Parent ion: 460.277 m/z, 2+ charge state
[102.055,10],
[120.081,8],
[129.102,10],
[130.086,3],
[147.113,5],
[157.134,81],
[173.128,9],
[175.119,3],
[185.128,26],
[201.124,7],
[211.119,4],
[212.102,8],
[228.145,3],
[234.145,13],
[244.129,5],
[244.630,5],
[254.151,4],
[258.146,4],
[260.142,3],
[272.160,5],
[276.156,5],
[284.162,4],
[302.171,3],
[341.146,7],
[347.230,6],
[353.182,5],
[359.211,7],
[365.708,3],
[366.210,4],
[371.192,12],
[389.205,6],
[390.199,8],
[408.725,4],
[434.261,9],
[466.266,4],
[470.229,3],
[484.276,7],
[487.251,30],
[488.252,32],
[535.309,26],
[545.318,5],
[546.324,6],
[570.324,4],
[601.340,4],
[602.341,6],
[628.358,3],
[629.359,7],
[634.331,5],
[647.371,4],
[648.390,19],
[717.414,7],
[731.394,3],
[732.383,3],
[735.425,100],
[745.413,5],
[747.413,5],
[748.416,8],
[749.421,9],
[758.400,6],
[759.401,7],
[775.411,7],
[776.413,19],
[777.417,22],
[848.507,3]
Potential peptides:
1. ALSLTSISK: very high, 99%
Modifications: none | Elemental formula: C40H74N10O14 | Explained intensity: 53% | Cleavages seen: 8 of 8 | Order not fixed by the main ion series: none
Marked peaks:
| m/z | ion |
|---|---|
| 735.425 | y7 |
| 157.134 | a2 |
| 535.309 | y5 |
| 185.128 | b2 |
| 648.390 | y6 |
| 234.145 | y2 |
| 129.102 | y1-H2O |
| 173.128 | int LS-CO |
| 434.261 | y4 |
| 359.211 | y7-H2O++ |
| 201.124 | int LS |
| 717.414 | y7-H2O |
| 389.205 | int SLTS |
| 347.230 | y3 |
| 147.113 | y1 |
| 272.160 | b3 |
| 254.151 | b3-H2O |
| 284.162 | int SLT-H2O |
| 130.086 | y1-NH3 |
| 302.171 | int SLT |
| 848.507 | y8 |
Probably mixed in: ARLFGTEIPNEK/3 at m/z 458.92, with b2 228.145, y2 276.156, y3 390.199, y4 487.251, b5 545.318, b7 775.411

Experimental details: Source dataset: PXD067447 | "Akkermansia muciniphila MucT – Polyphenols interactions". Sampled organism(s): Akkermansia muciniphila ATCC BAA-835. Sample conditions: strain: MucT (ATCC BAA-835); material: cells; medium: basal medium; treatment: vehicle control; time: 12 h. The enzyme used for digestion was trypsin. Note that the data were acquired on Orbitrap Exploris 480 with HCD fragmentation.